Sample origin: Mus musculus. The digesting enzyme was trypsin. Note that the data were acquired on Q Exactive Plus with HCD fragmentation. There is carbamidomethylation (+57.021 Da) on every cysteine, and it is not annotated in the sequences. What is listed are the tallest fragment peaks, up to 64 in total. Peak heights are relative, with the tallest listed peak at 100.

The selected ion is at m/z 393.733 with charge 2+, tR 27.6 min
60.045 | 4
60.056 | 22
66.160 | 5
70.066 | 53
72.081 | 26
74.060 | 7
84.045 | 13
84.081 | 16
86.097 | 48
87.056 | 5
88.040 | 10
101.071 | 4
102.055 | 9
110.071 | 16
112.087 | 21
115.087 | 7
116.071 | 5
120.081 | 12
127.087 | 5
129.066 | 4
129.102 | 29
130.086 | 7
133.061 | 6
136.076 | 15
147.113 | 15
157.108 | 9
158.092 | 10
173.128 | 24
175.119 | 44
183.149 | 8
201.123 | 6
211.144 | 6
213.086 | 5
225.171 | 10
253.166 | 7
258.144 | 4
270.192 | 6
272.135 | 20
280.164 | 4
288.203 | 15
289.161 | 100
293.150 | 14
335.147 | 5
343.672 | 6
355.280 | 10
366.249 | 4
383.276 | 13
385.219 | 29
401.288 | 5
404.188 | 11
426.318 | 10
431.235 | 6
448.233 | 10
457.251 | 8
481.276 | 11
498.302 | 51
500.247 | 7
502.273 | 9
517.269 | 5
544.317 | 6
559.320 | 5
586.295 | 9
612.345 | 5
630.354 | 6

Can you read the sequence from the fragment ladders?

The precursor at m/z 393.733 with charge 2+ has a neutral mass of 785.451 Da.

y series, reading in from the C-terminus, initial value water plus a proton (19.018):
y1 175.119: +156.101 = R
y 289.161: +114.042 = maybe N, or G + G
y 404.188: +115.027 = D
y 517.269: +113.081 = L/I
The last y ion falls 269.19 short of MH+, which corresponds to a gap (could be L/I + R, in either order)

Stepping through the b ions from the N-terminus, beginning from a proton (1.007):
b2 270.192: +269.185 = a gap (could be L/I + R, in either order)
b3 383.276: +113.084 = L/I
b4 498.302: +115.026 = D
b 612.345: +114.043 = maybe N, or G + G
Mass difference, last b ion to MH+ minus H2O: 156.10 = R

Partial sequence: [269.185]LD[114.043]R. Read L as L or I.

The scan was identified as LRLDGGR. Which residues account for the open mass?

The gap of 269.185 is LR, calculated 269.185.
The gap of 114.043 is GG, calculated 114.043.
The whole peptide comes to 785.451 Da, against 785.451 measured.

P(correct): 0.95
Assigned peaks: 86.097 = imm. L/I; 88.040 = imm. D; 112.087 = imm. R-NH3; 157.108 = y1-H2O; 158.092 = y1-NH3; 175.119 = y1; 253.166 = b2-NH3; 270.192 = b2; 272.135 = y3-NH3; 289.161 = y3; 355.280 = a3; 366.249 = b3-NH3; 383.276 = b3; 385.219 = prec-NH3 2+; 404.188 = y4; 481.276 = b4-NH3; 498.302 = b4; 500.247 = y5-NH3; 517.269 = y5; 612.345 = b6